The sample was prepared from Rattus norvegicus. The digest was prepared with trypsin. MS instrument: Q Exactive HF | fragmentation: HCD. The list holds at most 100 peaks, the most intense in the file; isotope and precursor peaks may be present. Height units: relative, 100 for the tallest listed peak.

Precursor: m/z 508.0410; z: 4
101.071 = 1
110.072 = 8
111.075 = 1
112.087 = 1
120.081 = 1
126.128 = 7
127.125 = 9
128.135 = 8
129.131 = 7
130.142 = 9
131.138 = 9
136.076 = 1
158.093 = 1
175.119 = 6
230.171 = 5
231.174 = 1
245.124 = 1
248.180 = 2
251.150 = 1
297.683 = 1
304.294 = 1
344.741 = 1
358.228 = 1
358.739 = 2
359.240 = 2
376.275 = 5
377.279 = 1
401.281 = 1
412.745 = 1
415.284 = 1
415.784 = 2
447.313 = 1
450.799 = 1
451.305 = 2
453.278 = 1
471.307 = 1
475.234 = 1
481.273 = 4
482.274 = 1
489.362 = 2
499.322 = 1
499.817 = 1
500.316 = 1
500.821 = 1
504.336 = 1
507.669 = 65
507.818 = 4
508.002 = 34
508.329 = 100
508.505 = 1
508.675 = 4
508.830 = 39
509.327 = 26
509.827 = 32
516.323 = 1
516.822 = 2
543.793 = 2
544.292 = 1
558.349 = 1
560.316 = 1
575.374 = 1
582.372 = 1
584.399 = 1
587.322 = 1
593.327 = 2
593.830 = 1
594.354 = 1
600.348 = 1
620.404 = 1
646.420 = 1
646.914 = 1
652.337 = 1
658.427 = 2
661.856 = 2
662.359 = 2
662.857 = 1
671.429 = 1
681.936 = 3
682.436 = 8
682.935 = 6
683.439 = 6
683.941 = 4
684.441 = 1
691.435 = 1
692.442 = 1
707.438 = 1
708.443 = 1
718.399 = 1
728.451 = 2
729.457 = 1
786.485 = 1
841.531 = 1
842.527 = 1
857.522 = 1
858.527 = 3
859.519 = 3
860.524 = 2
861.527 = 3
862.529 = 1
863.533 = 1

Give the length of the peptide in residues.
The peptide is 12 residues long.

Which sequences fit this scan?
[TMT6plex]-NHLLHVFDEYK[TMT6plex]R
Confidence: 0.99

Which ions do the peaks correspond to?
m/z 130.14: reporter
m/z 131.14: reporter
m/z 127.13: reporter
m/z 110.07: Imm-H
m/z 128.14: reporter
m/z 126.13: reporter
m/z 129.13: reporter
m/z 175.12: y1
m/z 230.17: tag ion
m/z 481.27: b2
m/z 593.33: y7++
m/z 661.86: y8++
m/z 543.79: y6++
m/z 662.36: y8++ isotope
m/z 594.35: b3
m/z 412.75: y4++
m/z 158.09: y1-NH3
m/z 593.83: y7++ isotope
m/z 718.40: y9++
m/z 297.68: b3++
m/z 707.44: b4
m/z 482.27: b2 isotope
m/z 112.09: Imm-R-NH3
m/z 544.29: y6++ isotope
m/z 453.28: a2
m/z 136.08: Imm-Y
m/z 120.08: Imm-F
m/z 662.86: y8++ 2nd isotope
m/z 708.44: b4 isotope
m/z 231.17: tag ion isotope
m/z 111.08: Imm-H isotope

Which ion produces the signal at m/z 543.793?
m/z 543.793 is y6++: the last 6 residues (FDEYKR), charge 2+.

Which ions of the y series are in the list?
y1, y4, y6, y7, y8 and y9.

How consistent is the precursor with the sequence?
Taking 508.0400 as the calculated m/z, the error equals +1.9 ppm.

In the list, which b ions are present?
b2, b3 and b4.